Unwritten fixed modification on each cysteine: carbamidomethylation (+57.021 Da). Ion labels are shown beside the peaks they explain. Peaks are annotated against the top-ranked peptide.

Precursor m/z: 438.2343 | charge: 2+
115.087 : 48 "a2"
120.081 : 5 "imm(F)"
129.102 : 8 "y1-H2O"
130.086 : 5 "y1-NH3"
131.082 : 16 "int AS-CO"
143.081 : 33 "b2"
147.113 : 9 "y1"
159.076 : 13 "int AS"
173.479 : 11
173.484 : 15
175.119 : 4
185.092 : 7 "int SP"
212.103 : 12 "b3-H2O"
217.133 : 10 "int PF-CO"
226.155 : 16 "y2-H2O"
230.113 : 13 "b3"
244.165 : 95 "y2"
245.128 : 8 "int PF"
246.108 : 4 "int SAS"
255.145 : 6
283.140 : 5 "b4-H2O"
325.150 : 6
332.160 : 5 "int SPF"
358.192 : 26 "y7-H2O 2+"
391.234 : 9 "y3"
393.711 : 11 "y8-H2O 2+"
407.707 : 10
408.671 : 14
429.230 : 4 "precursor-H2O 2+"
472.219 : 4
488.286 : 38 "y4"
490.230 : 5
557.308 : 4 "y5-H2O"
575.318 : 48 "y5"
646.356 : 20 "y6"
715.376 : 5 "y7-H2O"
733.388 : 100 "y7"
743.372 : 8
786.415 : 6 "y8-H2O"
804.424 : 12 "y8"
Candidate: AASASPFPK
Assignment confidence: secure
Runners-up: none found
Explained intensity: 88%
Cleavages seen: 8 of 8
Peptide ends: one end was not made by the enzyme

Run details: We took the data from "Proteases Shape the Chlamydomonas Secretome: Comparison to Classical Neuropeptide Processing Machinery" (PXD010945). The sample was prepared from Chlamydomonas reinhardtii. Sample details: material: soluble secretome of mating gametes; extract: SDS-PAGE gel slice, tryptic digest. Protein cleavage by trypsin. Acquired on Orbitrap Fusion with HCD.